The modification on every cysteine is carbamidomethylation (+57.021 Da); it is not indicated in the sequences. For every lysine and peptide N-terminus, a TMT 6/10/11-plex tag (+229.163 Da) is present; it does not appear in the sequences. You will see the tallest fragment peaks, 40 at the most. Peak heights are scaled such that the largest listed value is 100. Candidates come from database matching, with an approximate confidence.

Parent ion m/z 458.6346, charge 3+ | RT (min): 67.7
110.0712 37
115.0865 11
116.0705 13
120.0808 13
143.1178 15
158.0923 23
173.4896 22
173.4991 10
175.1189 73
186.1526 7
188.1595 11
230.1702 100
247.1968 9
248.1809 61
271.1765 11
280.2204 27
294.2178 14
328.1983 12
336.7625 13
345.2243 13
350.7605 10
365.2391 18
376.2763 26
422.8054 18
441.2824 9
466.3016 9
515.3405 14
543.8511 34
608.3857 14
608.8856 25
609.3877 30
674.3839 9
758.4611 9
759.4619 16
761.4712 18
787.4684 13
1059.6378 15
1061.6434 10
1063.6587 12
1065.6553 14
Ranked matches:
- KLTDIGIR	99%
Modifications: only the fixed ones | Elemental formula: C56[13C]8H114N14[15N]2O16 | Calculated mass: 1372.8808 Da | Precursor mass error: +0.9 ppm | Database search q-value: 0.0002 | Measured neutral mass: 1372.882 Da | Residues whose order the peaks leave open: T3-I5
Interpreted peaks: {"158.0923": "y1-NH3", "175.1189": "y1", "230.1702": "cleaved tag", "271.1765": "y2-NH3", "294.2178": "b1++", "328.1983": "y3-NH3", "345.2243": "y3", "350.7605": "b2++", "441.2824": "y4-NH3", "515.3405": "b5++", "543.8511": "b6++", "674.3839": "y6", "787.4684": "y7"}

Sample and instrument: Sample organism: Sus scrofa domesticus. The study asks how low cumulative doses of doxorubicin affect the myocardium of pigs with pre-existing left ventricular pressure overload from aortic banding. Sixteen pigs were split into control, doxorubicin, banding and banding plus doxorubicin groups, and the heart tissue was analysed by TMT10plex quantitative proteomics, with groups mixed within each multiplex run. Sample conditions: strain: Large White; material: myocardial tissue. The proteins were cleaved with trypsin. Measured on Orbitrap Fusion (HCD).